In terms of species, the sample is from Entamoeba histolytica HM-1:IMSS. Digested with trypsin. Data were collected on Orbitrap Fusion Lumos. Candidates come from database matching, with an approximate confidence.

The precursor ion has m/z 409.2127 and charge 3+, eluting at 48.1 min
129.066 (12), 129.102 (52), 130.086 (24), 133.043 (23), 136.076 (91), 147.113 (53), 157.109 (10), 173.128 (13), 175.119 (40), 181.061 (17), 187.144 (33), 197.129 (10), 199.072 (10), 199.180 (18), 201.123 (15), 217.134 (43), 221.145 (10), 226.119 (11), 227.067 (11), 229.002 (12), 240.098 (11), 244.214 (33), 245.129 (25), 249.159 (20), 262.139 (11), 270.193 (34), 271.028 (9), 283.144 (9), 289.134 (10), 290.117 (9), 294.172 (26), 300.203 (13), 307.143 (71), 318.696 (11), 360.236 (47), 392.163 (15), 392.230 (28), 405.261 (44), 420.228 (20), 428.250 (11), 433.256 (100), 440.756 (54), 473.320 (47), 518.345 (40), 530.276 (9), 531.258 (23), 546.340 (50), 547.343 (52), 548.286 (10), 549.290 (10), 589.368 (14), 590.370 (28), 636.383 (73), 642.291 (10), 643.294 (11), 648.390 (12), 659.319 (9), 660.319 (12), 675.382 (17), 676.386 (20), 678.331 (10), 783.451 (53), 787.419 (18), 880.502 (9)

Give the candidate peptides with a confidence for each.
EDTPFYIGKR
P(correct): 0.99
Alternative assignments: -

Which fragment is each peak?
- y(1), 175.12
- y(3), 360.24
- y(4), 473.32
- y(5), 636.38
- y(5)++, 318.70
- y(6), 783.45
- y(6)++, 392.23
- y(7), 880.50
- y(7)++, 440.76
- y(7)+++, 294.17
- y(1)-H2O, 157.11
- b(2)-H2O, 227.07
- imm. Y, 136.08
Likely co-fragmented peptide: RLYLEQIC[Carbamidomethyl]K, charge 3, m/z 408.23; its peaks: y(1) 147.11, b(2) 270.19, y(2) 307.14, y(3) 420.23, b(3) 433.26, b(4) 546.34, y(4) 548.29, b(5) 675.38